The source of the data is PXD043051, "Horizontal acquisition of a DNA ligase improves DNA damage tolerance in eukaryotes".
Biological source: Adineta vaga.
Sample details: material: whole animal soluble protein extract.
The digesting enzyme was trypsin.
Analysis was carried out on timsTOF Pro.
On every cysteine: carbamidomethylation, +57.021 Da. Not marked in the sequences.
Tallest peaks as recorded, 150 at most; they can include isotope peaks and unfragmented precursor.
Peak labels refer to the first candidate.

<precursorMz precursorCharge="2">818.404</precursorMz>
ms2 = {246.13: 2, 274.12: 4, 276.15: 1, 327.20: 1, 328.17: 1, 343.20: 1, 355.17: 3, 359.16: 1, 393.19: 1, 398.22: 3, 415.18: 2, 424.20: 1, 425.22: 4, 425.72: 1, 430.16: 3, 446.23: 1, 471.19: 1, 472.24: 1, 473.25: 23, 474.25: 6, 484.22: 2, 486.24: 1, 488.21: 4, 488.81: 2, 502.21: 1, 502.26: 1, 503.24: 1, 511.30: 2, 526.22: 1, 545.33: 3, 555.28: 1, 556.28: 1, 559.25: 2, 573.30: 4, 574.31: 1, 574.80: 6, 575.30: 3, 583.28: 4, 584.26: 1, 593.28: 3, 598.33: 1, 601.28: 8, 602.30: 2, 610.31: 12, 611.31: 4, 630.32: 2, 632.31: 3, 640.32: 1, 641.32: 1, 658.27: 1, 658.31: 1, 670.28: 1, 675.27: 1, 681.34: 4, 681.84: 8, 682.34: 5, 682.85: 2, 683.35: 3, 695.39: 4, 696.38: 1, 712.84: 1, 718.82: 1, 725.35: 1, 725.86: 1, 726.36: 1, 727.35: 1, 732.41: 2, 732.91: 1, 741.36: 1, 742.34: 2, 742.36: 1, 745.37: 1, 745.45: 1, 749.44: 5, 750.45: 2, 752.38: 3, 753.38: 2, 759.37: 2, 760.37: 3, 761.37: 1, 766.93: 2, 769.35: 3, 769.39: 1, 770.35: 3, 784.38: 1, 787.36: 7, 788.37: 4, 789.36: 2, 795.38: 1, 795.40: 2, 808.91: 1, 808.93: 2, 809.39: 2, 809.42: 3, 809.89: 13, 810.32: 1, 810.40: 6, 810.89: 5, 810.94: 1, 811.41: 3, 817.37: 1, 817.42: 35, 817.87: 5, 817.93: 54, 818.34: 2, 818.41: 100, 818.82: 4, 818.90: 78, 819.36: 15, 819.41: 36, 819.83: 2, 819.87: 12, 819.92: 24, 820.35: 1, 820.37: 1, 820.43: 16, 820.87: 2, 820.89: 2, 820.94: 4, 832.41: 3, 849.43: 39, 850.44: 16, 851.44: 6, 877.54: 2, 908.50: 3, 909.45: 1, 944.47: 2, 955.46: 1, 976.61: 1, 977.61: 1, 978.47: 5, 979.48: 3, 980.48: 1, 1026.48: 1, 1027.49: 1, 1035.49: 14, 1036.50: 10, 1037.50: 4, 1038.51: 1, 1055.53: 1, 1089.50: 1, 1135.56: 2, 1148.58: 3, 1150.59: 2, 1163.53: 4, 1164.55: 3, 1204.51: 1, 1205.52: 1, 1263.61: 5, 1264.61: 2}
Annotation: 473.25 y4; 610.31 y5; 681.34 y6; 752.38 y7; 849.43 y8; 425.22 y8++; 978.47 y9; 1035.49 y10; 1148.58 y11; 574.80 y11++; 1263.61 y12; 632.31 y12++; 681.84 y13++; 725.35 y14++; 274.12 b2; 488.21 b4; 658.31 b6; 787.36 b7; 955.46 b9; 1026.48 b10; 1163.53 b11; 593.28 y5-NH3; 832.41 y8-NH3; 355.17 b3-H2O; 583.28 b5-H2O; 769.35 b7-H2O; 246.13 a2; 630.32 a6; 759.37 a7; 1135.56 a11; 809.39 p-H2O++; 809.89 p-NH3++; 415.18 int DLGE; 425.72 y8++ M+1; 474.25 y4 M+1; 575.30 y11++ M+1; 611.31 y5 M+1; 682.34 y13++ M+1; 682.85 y13++ M+2; 683.35 y13++ M+3; 725.86 y14++ M+1; 726.36 y14++ M+2; 770.35 b7-H2O M+1; 810.40 p-NH3++ M+1; 810.89 p-NH3++ M+2; 850.44 y8 M+1; 851.44 y8 M+2; 979.48 y9 M+1; 1036.50 y10 M+1; 1037.50 y10 M+2; 1038.51 y10 M+3; 1164.55 b11 M+1; 1264.61 y12 M+1
Possible sequences: {"WSVDLGEPAAHPNSR": "99%"}
Modified residues: none
Calculated mass: 1634.7801 Da
Backbone bonds with an ion: 11 of 14
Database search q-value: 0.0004